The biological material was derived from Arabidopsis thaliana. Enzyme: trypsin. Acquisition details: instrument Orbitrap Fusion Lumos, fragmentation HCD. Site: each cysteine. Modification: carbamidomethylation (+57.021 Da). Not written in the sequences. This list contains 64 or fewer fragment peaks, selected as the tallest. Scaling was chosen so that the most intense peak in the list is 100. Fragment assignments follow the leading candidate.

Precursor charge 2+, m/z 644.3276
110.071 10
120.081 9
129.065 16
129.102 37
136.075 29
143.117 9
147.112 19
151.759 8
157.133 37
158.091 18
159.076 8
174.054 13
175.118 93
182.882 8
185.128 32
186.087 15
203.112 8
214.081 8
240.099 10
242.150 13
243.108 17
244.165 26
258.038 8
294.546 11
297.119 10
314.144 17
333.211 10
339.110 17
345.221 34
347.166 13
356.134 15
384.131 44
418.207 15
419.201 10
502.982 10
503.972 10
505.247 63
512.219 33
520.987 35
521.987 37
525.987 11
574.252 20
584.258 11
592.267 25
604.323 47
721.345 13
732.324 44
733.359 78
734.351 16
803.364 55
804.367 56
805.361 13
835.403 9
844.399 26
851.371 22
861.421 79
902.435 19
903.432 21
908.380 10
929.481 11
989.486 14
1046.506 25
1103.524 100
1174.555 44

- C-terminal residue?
  Residue: arginine (R).

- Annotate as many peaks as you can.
  175.118 y1+, 345.221 y3+, 505.247 y4+, 604.323 y5+, 733.359 y6+, 861.421 y7+, 989.486 y8+, 1046.506 y9+, 1103.524 y10+, 1174.555 y11+, 185.128 b2+, 242.150 b3+, 158.091 y1-NH3+, 844.399 y7-NH3+, 157.133 a2+, 129.065 int. AG, 186.087 int. GQ, 243.108 int. GGQ, 314.144 int. GQQ

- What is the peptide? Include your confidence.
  {"IAGGQQEVCGIR": "99%"}

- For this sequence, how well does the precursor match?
  The error is +0.4 ppm relative to the theoretical m/z of 644.3273.

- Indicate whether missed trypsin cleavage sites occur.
  No site was missed.

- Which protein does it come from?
  Stromal cell-derived factor 2-like protein (SDF2, Q93ZE8), residues 184 to 195; number of other genes with the same peptide: 4.